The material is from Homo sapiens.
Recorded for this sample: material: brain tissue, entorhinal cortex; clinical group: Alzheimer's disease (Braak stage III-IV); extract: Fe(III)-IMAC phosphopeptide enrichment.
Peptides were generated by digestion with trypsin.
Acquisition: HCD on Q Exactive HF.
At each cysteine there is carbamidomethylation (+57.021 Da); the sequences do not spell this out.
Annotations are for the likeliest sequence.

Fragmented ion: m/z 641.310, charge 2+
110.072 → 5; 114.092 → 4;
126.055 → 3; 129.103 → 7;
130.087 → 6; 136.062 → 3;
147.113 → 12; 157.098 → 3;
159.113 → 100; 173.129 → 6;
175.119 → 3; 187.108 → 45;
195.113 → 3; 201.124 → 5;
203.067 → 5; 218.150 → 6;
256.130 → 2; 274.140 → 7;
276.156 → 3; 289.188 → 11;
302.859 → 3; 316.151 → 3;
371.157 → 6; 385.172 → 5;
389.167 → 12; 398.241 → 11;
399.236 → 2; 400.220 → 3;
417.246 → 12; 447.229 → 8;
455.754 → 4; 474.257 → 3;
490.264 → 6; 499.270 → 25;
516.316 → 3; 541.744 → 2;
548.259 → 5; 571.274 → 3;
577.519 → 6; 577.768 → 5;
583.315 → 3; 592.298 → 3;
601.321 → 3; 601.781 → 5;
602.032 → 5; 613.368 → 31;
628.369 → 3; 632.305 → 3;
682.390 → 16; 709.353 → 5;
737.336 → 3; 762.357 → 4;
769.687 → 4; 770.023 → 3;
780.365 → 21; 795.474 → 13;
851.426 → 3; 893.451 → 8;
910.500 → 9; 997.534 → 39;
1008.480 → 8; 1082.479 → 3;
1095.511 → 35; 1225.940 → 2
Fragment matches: a_2 (159.113), b_2 (187.108), y_10-H3PO4 (997.534), y_10 (1095.511), y_6 (613.368), y_10-H3PO4^2 (499.270), y_7 (780.365), y_7-H3PO4 (682.390), y_8-H3PO4 (795.474), b_4 (389.167), y_4 (417.246), y_1 (147.113), y_8-H3PO4^2 (398.241), y_3 (289.188), y_9-H3PO4 (910.500), y_8 (893.451), y_8^2 (447.229), y_9 (1008.480), b_3 (274.140), y_1-H2O (129.103), b_4-H2O (371.157), y_2 (218.150), y_1-NH3 (130.087), y_10^2 (548.259), int SD (203.067), y_2-NH3 (201.124), y_7-H2O (762.357), y_9-H3PO4^2 (455.754), y_5 (516.316), y_4-NH3 (400.220), precursor-H2O^2 (632.305), int SDI (316.151), b_6-H3PO4 (571.274), y_4-H2O (399.236), b_3-H2O (256.130)
Ranked matches:
1. SVSDIS[Phospho]PVQAAK | 99%
Modifications: phosphorylation on S6; Elemental formula: C51H89N14O22P; Calculated monoisotopic mass: 1280.6013 Da; Explained intensity: 82%; Protein: Kinesin-like protein KIF2A (KIF2A, O00139); Location: 135-146; Protein's organism: Homo sapiens; Measured neutral mass: 1280.605 Da; Cleavage: one end was not made by the enzyme